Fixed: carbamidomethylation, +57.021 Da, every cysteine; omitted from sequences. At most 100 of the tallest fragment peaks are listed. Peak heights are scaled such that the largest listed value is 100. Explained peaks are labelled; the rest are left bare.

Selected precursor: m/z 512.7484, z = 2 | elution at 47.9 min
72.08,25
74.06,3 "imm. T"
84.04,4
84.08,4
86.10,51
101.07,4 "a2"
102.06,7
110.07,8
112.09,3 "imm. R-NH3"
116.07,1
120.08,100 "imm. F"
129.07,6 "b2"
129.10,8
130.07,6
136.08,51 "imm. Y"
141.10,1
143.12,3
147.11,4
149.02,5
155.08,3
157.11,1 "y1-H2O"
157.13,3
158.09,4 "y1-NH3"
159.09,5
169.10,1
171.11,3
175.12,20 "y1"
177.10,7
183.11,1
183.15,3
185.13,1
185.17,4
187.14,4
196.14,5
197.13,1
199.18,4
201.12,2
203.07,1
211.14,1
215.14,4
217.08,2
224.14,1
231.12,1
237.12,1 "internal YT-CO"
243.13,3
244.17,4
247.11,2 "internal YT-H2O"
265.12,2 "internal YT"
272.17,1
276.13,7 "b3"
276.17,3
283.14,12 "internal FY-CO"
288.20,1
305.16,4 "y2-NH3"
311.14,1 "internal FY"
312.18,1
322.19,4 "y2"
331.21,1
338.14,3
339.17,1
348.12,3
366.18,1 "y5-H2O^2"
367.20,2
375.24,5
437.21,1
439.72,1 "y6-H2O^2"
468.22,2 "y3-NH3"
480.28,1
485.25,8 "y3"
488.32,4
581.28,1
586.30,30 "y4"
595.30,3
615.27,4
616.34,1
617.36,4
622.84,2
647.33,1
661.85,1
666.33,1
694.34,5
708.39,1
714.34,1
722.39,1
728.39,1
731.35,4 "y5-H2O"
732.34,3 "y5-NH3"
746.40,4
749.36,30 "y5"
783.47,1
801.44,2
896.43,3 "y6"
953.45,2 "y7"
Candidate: AGFYTYFR
Conf.: 99%
Molecular formula: C51H65N11O12
Intensity explained: 55%
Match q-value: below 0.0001
Order not fixed by the main ion series: none

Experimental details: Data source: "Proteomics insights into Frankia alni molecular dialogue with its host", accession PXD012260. The specimen is from Frankia alni ACN14a. Experimental condition: strain: ACN14a. Enzyme used for proteolysis: trypsin. Instrument used: Q Exactive.